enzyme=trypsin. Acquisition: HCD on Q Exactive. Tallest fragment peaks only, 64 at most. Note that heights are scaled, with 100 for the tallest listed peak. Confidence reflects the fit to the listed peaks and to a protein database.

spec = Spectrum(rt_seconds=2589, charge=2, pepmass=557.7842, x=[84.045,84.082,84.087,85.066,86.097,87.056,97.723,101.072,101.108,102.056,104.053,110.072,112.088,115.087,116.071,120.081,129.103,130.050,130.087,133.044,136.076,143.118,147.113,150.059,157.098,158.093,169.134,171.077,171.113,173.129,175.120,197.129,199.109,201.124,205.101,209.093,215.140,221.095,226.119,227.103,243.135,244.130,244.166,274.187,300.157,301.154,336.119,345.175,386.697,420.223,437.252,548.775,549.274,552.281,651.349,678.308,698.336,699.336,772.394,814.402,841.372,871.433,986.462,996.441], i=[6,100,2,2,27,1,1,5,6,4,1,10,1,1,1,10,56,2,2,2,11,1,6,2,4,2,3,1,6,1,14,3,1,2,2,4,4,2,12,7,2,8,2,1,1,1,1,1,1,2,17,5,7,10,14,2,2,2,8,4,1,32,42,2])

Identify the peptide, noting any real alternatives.
#1 KDGYVDYVR (prob. 99%)

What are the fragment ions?
K-NH3 immonium (84.082), a1 (101.108), R-NH3 immonium (112.088), Y immonium (136.076), y1-NH3 (158.093), y1 (175.120), b2-H2O (226.119), b2-NH3 (227.103), b2 (244.130), y2 (274.187), b3 (301.154), int DGY (336.119), y3-NH3 (420.223), y3 (437.252), prec-H2O^2+ (548.775), prec-NH3^2+ (549.274), y4 (552.281), y5 (651.349), b6 (678.308), y6 (814.402), b7 (841.372), y7 (871.433), y8 (986.462)

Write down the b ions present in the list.
b2, b3, b6 and b7.

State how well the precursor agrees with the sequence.
The calculated value is m/z 557.7800, and the resulting error is +7.5 ppm.

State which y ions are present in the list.
y1, y2, y3, y4, y5, y6, y7 and y8.

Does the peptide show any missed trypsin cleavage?
Missed after K1; count 1.